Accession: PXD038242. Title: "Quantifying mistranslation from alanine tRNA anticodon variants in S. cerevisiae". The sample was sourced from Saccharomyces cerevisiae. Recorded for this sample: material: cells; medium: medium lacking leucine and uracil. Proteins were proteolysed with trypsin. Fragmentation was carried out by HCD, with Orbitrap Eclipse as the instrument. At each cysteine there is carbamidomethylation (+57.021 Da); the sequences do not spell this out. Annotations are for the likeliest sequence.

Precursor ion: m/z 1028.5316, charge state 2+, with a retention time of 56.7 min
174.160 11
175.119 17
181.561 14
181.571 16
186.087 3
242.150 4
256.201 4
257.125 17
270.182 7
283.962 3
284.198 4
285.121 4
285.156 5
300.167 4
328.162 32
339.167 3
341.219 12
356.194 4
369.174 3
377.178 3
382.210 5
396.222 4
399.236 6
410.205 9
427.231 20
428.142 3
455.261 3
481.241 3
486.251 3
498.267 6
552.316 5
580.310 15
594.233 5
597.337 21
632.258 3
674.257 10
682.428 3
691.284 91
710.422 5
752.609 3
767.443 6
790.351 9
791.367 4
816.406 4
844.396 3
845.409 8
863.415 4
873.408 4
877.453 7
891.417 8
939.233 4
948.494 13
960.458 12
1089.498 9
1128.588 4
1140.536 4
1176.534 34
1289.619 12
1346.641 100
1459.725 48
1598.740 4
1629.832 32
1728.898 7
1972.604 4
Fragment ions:
y1 +R: 175.119
y3 +SD: 377.178
y5 +GC: 594.233
y6 +P: 691.284
y7 +V: 790.351
y8 +K[Acetyl]: 960.458
y9 +E: 1089.498
y10 +S: 1176.534
y11 +I: 1289.619
y12 +G: 1346.641
y13 +I: 1459.725
y14 +K[Acetyl]: 1629.832
y15 +V: 1728.898
b3 +AAN: 257.125
b4 +A: 328.162
b5 +V: 427.231
b6 +K[Acetyl]: 597.337
b7 +I: 710.422
b8 +G: 767.443
y6-NH3: 674.257
y17-H2O++: 948.494
b5-NH3: 410.205
b6-NH3: 580.310
a4: 300.167
a5: 399.236
a7: 682.428
int AN: 186.087
int K[Acetyl]I-CO: 256.201
int VK[Acetyl]: 270.182
int K[Acetyl]I: 284.198
int NAV: 285.156
int AVK[Acetyl]: 341.219
int ANAV: 356.194
int NAVK[Acetyl]: 455.261
Best match: AANAVK[Acetyl]IGISEK[Acetyl]VPGCSDR
Est. probability: 90%
Modifications: acetylation on K6 and acetylation on K12; Chemical formula: C86H146N26O30S; Share of listed intensity explained: 79%; Cleavages seen: 14 of 18; Species: Saccharomyces cerevisiae; Order taken from the database: A1-N3, G15-C16, S17-D18